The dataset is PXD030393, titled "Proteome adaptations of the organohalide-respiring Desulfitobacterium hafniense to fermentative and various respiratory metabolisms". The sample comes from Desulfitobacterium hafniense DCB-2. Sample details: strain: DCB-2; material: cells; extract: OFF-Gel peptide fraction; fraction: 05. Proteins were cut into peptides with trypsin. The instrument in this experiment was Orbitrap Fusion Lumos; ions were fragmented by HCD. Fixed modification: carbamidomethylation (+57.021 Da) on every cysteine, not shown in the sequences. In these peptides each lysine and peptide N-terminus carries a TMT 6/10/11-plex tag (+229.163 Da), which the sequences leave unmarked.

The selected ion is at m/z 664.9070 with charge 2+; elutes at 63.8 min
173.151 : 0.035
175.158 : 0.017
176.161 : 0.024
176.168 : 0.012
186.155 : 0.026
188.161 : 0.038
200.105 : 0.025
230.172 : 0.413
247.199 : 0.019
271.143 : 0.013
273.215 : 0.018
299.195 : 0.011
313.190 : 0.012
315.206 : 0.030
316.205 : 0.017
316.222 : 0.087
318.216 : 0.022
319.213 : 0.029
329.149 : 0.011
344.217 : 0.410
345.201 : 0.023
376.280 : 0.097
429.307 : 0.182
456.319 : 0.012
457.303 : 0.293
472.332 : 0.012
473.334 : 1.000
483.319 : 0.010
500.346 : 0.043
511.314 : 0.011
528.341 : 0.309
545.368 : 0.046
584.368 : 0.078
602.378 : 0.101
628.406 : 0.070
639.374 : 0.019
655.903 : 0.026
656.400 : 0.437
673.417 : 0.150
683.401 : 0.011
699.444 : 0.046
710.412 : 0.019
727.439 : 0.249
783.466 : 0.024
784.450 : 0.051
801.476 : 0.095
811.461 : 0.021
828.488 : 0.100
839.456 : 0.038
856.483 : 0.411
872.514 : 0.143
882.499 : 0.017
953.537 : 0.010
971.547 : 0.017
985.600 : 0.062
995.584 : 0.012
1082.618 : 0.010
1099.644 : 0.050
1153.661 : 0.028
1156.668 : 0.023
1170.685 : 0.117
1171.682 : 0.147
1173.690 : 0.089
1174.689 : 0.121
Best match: NLAQAEPK, probability 99%
Formula: C53[13C]8H103N13[15N]2O17
Monoisotopic mass: 1327.7865 Da
Precursor error: +9.7 ppm
Share of listed intensity explained: 83%
Bonds covered: 7 of 7
Protein's organism: Desulfitobacterium hafniense
Neutral mass: 1327.799 Da
Stretches of unproven order: none
Annotation:
200.105: internal AQ
230.172: tag ion
271.143: internal AQA
313.190: internal LAQ
316.222: a1
329.149: internal QAE
344.217: b1
376.280: y1
429.307: a2
457.303: b2
473.334: y2
500.346: a3
511.314: b3-NH3
528.341: b3
584.368: y3-H2O
602.378: y3
628.406: a4
639.374: b4-NH3
655.903: prec-H2O^2
656.400: b4
673.417: y4
699.444: a5
710.412: b5-NH3
727.439: b5
783.466: y5-H2O
784.450: y5-NH3
801.476: y5
828.488: a6
839.456: b6-NH3
856.483: b6
872.514: y6
953.537: b7
985.600: y7